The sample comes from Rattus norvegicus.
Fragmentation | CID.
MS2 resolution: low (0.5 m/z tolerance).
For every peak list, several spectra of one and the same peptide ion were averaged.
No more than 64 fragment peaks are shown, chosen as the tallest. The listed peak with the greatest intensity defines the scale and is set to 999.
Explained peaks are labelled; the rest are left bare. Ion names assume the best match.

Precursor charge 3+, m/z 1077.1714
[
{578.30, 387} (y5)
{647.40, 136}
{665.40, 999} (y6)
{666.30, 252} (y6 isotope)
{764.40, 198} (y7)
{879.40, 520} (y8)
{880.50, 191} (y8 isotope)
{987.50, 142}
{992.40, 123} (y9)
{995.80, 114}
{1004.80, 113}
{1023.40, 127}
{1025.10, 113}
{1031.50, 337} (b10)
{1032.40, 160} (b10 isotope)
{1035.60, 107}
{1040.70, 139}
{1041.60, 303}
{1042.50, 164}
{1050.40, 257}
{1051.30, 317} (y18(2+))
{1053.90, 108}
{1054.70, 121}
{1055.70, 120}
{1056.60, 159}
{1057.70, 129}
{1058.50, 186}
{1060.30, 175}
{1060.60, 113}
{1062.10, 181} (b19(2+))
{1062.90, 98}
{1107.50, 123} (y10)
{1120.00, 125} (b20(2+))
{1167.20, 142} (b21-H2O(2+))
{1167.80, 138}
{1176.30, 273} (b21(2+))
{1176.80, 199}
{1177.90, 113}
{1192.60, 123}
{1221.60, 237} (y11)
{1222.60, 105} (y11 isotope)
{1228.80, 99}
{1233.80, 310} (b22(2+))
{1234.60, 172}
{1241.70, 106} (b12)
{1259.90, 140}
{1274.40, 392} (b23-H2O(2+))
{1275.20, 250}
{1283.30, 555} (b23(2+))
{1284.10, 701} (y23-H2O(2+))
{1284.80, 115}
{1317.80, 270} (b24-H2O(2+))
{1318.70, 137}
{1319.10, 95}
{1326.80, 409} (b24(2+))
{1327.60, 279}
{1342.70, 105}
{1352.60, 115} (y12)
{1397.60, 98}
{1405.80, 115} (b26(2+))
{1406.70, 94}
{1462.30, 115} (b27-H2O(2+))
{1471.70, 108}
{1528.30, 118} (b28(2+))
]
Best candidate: KLMSANASDLPLSIEC[Carbamidomethyl]FMNDIDVSGTMNR
Confidence: 0.90
Elemental formula: C134H221N37O47S4; Matched intensity: 60%; Cleavages seen: 13 of 28; Source protein: Heat shock 70 kDa protein 4 (Hspa4, O88600); Protein's organism: Rattus norvegicus; Order not fixed by the main ion series: K1-L10, S13-F17, G25-T26, M27-N28